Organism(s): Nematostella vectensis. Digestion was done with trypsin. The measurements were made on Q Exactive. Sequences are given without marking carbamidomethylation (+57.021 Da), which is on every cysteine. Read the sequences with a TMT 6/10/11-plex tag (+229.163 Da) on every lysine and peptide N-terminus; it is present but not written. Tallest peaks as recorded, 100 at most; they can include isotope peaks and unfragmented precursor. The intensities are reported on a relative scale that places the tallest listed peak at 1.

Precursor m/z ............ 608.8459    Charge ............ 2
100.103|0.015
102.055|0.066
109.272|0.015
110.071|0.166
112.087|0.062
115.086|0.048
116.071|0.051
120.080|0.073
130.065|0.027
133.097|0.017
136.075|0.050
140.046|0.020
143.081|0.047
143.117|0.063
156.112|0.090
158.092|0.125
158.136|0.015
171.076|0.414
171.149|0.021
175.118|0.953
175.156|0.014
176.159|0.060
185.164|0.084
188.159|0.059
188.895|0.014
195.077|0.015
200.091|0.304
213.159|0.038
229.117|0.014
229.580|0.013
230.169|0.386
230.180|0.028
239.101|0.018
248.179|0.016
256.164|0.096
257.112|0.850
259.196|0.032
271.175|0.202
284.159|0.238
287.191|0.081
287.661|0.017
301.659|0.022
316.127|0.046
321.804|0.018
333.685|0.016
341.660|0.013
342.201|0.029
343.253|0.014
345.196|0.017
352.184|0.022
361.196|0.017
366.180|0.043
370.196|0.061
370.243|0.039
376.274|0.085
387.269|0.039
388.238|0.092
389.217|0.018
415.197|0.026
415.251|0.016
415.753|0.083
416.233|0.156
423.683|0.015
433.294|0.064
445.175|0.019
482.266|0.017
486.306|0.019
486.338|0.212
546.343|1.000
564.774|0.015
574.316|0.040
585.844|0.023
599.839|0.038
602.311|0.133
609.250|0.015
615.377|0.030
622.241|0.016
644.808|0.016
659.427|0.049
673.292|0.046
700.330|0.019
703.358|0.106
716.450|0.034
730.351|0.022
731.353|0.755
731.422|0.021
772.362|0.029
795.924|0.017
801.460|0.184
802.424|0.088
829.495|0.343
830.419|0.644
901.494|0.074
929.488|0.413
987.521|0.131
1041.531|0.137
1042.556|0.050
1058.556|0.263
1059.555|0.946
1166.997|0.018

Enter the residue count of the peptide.
8 residues long.

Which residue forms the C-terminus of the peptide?
Arginine (R).

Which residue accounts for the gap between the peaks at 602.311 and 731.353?
The distance between the peaks is 129.042, which fits the residue mass of glutamate (E), 129.043.

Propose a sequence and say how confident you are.
#1 GEWEVVIR (99%)

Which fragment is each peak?
imm(E) (102.055) | imm(R-NH3) (112.087) | y1-NH3 (158.092) | y1 (175.118) | intact tag (230.169) | a1 (259.196) | y2-NH3 (271.175) | b1 (287.191) | y3-NH3 (370.243) | y3 (387.269) | a2 (388.238) | internal WEV (415.197) | b2 (416.233) | y4 (486.338) | a3 (574.316) | prec-H2O^2+ (599.839) | b3 (602.311) | y5 (615.377) | a4 (703.358) | b4 (731.353) | y6 (801.460) | a5 (802.424) | b5 (830.419) | a6 (901.494) | b6 (929.488)

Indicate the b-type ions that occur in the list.
b1, b2, b3, b4, b5 and b6.

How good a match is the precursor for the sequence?
A theoretical m/z of 608.8480 puts the error at -3.5 ppm.

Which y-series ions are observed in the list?
y1, y3, y4, y5 and y6.